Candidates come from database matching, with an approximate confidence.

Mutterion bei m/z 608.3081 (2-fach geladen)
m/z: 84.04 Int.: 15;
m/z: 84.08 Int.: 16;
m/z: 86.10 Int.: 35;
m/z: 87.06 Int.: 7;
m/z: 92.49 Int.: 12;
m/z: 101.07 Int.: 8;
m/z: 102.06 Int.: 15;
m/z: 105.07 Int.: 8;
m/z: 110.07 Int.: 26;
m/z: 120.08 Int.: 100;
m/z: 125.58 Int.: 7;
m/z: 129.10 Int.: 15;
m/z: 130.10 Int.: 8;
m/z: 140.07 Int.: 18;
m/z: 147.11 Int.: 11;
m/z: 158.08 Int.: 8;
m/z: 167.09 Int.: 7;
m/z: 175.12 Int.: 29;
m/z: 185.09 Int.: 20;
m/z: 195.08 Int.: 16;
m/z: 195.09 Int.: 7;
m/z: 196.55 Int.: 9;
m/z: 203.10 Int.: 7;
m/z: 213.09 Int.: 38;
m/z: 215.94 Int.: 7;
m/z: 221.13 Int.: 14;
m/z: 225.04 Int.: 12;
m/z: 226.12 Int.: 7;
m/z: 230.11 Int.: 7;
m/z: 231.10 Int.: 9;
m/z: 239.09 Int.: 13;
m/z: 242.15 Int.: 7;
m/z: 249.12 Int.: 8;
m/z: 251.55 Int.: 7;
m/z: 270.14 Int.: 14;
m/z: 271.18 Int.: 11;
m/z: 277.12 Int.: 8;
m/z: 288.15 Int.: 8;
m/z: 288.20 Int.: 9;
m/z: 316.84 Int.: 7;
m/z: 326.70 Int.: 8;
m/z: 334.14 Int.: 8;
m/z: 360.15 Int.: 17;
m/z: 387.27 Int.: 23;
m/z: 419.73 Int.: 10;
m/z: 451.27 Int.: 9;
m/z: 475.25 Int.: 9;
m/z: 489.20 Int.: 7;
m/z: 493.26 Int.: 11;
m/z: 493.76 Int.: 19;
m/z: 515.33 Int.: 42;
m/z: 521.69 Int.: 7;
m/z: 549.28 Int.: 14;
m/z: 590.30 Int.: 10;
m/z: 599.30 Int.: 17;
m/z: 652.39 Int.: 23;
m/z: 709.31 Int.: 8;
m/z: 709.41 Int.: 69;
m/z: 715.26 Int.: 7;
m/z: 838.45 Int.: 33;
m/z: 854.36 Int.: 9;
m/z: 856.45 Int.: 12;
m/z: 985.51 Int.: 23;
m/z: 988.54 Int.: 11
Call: ETFEGHQVLR
Certainty: confident
Modified residues: none
Molecular formula: C53H82N16O17
Calculated mass: 1214.6044 Da
Backbone bonds with an ion: 8 of 9
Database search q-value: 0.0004
Measured neutral mass: 1214.602 Da
Residues whose order the peaks leave open: E1-T2
Assignments: 175.12 is y1; 288.20 is y2; 387.27 is y3; 515.33 is y4; 652.39 is y5; 326.70 is y5^2+; 709.41 is y6; 838.45 is y7; 419.73 is y7^2+; 985.51 is y8; 493.26 is y8^2+; 231.10 is b2; 271.18 is y2-17; 213.09 is b2-18; 360.15 is b3-18; 489.20 is b4-18; 102.06 is a1; 203.10 is a2; 599.30 is p-18^2+; 167.09 is int(GH-28); 195.09 is int(GH); 221.13 is int(TF-28); 249.12 is int(TF); 277.12 is int(FE); 334.14 is int(FEG); 84.04 is imm(E-18); 86.10 is imm(L/I); 101.07 is imm(Q); 110.07 is imm(H); 120.08 is imm(F)

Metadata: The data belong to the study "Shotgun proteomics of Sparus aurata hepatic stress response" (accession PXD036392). Sample from Sparus aurata. Sample details: material: liver; trial: hypoxia; time: 48 h. Digest: trypsin. Analysis was carried out on Q Exactive.